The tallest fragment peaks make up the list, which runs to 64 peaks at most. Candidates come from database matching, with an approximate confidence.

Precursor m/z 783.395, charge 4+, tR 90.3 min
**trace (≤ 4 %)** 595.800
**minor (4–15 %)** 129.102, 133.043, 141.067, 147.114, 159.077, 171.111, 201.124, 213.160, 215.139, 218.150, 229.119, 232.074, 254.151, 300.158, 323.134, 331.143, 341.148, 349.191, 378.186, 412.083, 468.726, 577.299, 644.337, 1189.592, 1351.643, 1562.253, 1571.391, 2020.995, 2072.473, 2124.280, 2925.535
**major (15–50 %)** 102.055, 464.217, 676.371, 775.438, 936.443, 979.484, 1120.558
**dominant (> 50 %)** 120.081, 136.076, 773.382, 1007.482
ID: RVESATEYALC[Carbamidomethyl]AVEAGTFTGEIVVLDMAK
Reliability: 0.90
Modifications: carbamidomethylation on C11; Calculated mass: 3129.5362 Da; Bonds covered: 13 of 28; Neutral mass: 3129.551 Da
Peak labels: y1 = 147.114, y2 = 218.150, y3 = 349.191, y4 = 464.217, y5 = 577.299, y6 = 676.371, y7 = 775.438, b6 = 644.337, b7 = 773.382, b8 = 936.443, b8²⁺ = 468.726, b9 = 1007.482, b10 = 1120.558, b12 = 1351.643, y1-H2O = 129.102, y2-NH3 = 201.124, b7-H2O²⁺ = 378.186, a9 = 979.484, internal SA-H2O = 141.067, internal SA = 159.077, internal AV = 171.111, internal IV = 213.160, internal VE = 229.119, internal C[Carbamidomethyl]A = 232.074, internal AVE = 300.158, internal C[Carbamidomethyl]AV = 331.143, imm E = 102.055, imm F = 120.081, imm C(cam) = 133.043, imm Y = 136.076

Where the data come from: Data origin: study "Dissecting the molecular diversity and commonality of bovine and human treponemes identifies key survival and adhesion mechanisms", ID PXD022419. Digestion of the proteins employed trypsin. Data were collected on Q Exactive.